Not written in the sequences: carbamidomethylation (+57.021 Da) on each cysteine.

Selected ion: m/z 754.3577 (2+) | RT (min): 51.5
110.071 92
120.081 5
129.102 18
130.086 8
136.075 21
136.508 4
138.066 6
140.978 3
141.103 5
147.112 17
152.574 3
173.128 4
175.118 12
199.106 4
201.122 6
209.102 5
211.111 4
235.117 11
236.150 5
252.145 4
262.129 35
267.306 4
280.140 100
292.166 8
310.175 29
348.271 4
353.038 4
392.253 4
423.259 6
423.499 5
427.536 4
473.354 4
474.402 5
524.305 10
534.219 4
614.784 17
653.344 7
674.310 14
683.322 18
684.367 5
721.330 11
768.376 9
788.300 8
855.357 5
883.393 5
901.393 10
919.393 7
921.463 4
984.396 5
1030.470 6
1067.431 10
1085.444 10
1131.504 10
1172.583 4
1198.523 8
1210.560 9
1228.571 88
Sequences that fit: {"AAHPTFDDETIYK": 0.99}
Formula: C68H98N16O23
Calculated mass: 1506.6991 Da
Bond coverage: 11 of 12
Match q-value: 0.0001
Residues the ladder does not order: none
Marked peaks:
280.140: b3
110.071: imm H
1228.571: y10
262.129: b3-H2O
310.175: y2
136.075: imm Y
129.102: y1-H2O
683.322: y11++
147.112: y1
614.784: y10++
674.310: y11-H2O++
235.117: internal HP
524.305: y4
1067.431: b10-H2O
1085.444: b10
1131.504: y9
768.376: y6
1210.560: y10-H2O
130.086: y1-NH3
292.166: y2-H2O
1198.523: b11
653.344: y5
423.259: y3
1030.470: y8
984.396: b9
209.102: internal AH
883.393: y7
120.081: imm F
855.357: b8
199.106: internal PT
252.145: a3
534.219: b10-H2O++

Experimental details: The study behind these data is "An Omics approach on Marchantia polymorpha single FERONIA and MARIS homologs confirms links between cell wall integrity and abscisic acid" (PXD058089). Sample species: Marchantia polymorpha. The digestion used trypsin. Run on Q Exactive Plus, fragmented with HCD.